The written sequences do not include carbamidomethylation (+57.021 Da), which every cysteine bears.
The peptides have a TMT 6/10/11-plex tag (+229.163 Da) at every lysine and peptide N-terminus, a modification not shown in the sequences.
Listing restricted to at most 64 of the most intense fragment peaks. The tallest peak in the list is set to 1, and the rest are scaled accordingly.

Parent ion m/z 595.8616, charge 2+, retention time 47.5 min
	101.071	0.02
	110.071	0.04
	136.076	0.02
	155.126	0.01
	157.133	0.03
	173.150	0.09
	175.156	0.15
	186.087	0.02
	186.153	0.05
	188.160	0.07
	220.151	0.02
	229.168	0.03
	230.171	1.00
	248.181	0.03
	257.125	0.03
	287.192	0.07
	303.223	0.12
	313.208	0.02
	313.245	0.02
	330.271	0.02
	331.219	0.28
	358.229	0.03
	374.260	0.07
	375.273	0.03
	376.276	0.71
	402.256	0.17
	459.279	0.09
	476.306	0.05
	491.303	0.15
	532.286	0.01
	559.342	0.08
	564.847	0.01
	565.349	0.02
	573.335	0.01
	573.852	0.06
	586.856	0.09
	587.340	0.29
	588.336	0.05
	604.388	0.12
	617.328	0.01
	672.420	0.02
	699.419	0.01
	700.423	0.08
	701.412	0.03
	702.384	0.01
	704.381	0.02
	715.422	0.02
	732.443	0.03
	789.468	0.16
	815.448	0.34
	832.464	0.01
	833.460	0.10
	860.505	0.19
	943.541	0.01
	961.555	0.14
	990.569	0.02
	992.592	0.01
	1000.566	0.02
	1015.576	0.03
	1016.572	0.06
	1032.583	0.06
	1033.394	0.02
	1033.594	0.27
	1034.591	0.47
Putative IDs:
1. TAGQLDK, probability 99%
Modifications: only the fixed ones; Elemental formula: C46[13C]8H93N11[15N]2O16; Cleavages seen: 6 of 6; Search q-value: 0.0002; Source protein: Inter-alpha-trypsin inhibitor heavy chain 4 (ITIH4, A0A8C0M760); Position in protein: 294-300; Species: Canis lupus; Order taken from the database: none
Peak annotations:
| m/z | ion |
|---|---|
| 376.276 | y1+ |
| 491.303 | y2+ |
| 604.388 | y3+ |
| 732.443 | y4+ |
| 789.468 | y5+ |
| 860.505 | y6+ |
| 331.219 | b1+ |
| 402.256 | b2+ |
| 459.279 | b3+ |
| 587.340 | b4+ |
| 700.423 | b5+ |
| 815.448 | b6+ |
| 715.422 | y4-NH3+ |
| 303.223 | a1+ |
| 374.260 | a2+ |
| 559.342 | a4+ |
| 586.856 | parent-H2O++ |
| 186.087 | int. GQ |
| 257.125 | int. AGQ |
| 101.071 | imm Q |
| 230.171 | tag ion |

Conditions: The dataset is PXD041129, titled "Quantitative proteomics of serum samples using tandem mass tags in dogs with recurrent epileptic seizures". The sample was prepared from Canis lupus. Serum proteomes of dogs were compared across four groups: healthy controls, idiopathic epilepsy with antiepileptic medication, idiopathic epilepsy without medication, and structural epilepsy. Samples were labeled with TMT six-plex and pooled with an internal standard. Conditions of this sample: material: serum. Proteolytic enzyme: trypsin. Instrument = Q Exactive.